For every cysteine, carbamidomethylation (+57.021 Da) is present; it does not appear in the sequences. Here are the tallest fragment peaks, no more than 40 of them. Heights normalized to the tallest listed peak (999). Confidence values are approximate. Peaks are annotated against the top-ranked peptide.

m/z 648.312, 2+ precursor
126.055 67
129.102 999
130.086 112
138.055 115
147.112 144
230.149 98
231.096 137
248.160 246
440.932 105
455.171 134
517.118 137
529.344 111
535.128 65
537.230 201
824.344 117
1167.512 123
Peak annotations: y1-H2O (129.102); y1-NH3 (130.086); y1 (147.112); b2 (230.149); y2 (248.160); y4 (537.230); y7 (824.344); y10 (1167.512)
Hits:
1. KTELTADCETK	0.99
Molecular formula: C52H90N14O22S | Bonds covered: 6 of 10 | Measured neutral mass: 1294.609 Da | Cleavage: one end was not made by the enzyme | Order not fixed by the main ion series: E3-L4, T5-D7, C8-E9

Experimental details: The sample comes from Rattus norvegicus. Conditions of this sample: method: nanoLC-MS/MS, data-dependent acquisition, label-free. Cleavage enzyme: trypsin.